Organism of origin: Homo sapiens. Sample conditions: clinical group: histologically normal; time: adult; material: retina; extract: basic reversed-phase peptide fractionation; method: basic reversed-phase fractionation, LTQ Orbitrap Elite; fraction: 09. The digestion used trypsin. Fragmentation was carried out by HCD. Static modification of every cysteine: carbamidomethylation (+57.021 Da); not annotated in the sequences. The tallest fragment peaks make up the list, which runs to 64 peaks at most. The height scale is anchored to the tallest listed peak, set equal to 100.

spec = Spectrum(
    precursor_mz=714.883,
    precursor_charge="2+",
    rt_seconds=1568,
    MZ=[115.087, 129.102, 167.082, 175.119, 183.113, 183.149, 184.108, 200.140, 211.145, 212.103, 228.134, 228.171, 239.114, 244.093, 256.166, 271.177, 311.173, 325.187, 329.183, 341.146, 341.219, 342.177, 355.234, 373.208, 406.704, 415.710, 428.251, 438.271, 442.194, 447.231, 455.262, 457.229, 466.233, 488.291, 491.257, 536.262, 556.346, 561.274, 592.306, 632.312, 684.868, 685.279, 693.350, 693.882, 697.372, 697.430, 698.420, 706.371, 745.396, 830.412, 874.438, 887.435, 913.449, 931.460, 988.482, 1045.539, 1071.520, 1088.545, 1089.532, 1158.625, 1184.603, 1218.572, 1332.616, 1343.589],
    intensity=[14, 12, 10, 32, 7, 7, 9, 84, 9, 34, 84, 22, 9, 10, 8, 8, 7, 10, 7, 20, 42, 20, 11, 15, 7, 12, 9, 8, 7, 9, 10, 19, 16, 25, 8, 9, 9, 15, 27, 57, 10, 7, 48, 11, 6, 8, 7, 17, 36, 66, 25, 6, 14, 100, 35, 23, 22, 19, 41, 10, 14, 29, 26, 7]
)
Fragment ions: 175.119: y1, 491.257: y5, 592.306: y6, 693.350: y7, 830.412: y8, 415.710: y8^2, 931.460: y9, 466.233: y9^2, 1088.545: y10, 228.134: b2, 341.219: b3, 406.704: y8-H2O^2, 913.449: y9-H2O, 457.229: y9-H2O^2, 1071.520: y10-NH3, 536.262: y10-NH3^2, 1184.603: y11-NH3, 200.140: a2, 706.371: prec-NH3^2, 239.114: TH internal, 271.177: LR[+0.9840] internal
Top hit: NLLR[+0.9840]THTTSASAR
How sure: 99%
Alternatives: none found
Backbone bonds with an ion: 8 of 12 | Protein's organism: Homo sapiens | Measured neutral mass: 1427.751 Da